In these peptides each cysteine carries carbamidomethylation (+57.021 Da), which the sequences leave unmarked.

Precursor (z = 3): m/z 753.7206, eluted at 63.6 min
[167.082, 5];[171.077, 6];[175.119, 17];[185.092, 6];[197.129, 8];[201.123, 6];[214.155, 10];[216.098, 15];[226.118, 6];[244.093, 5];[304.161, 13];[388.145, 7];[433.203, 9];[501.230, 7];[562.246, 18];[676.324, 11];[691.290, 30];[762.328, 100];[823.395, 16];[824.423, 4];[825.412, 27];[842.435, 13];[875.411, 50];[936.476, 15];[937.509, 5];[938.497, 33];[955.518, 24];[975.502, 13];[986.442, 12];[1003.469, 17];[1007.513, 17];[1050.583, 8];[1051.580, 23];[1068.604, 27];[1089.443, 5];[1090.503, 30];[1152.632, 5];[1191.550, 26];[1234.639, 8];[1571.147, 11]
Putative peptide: QLTDRIDLLTSQLAEEEER, near certain
Elemental formula: C94H159N27O37
Mass error: +0.4 ppm
Bonds covered: 12 of 18
Measured neutral mass: 2258.140 Da
Residues whose order the peaks leave open: Q1-D7
Explained peaks: 175.119 (y1) | 214.155 (a2) | 216.098 (SQ internal) | 304.161 (y2) | 433.203 (y3) | 562.246 (y4) | 691.290 (y5) | 762.328 (y6) | 824.423 (b7-H2O) | 825.412 (b7-NH3) | 842.435 (b7) | 875.411 (y7) | 937.509 (b8-H2O) | 938.497 (b8-NH3) | 955.518 (b8) | 986.442 (y8-NH3) | 1003.469 (y8) | 1051.580 (b9-NH3) | 1068.604 (b9) | 1090.503 (y9) | 1152.632 (b10-NH3) | 1191.550 (y10)

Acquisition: The sample was sourced from Schistosoma mansoni. Conditions of this sample: material: esophageal fragment; time: adult, 45 days after mouse infection. Digestion was done with trypsin.